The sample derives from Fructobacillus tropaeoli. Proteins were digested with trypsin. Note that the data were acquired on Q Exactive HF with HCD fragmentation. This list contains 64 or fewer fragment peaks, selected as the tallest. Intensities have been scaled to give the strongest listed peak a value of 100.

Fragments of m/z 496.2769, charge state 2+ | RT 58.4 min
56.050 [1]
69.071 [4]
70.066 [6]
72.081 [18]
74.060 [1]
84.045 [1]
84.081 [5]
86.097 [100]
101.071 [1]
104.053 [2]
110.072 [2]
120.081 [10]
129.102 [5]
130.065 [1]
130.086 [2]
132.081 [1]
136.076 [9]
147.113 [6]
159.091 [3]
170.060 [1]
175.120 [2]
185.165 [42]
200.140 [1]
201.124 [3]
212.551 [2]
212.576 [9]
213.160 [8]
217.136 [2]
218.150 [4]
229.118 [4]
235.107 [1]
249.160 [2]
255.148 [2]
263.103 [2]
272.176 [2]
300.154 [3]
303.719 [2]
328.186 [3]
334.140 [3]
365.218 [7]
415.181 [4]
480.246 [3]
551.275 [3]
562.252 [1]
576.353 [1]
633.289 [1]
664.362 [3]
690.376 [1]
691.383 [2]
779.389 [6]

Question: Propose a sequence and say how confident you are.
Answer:
  IVDLADFAK [99%]

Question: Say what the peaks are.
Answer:
ion	m/z
imm L/I	86.097
a2	185.165
imm V	72.081
imm F	120.081
b2	213.160
y3	365.218
y7	779.389
y1	147.113
y1-H2O	129.102
imm K-NH3	84.081
DL internal	229.118
DLAD internal	415.181
y2	218.150
DLA internal	300.154
y2-NH3	201.124
b3	328.186
ADF internal	334.140
y4	480.246
y6	664.362
y1-NH3	130.086
DF internal	263.103
y2-H2O	200.140
DF-CO internal	235.107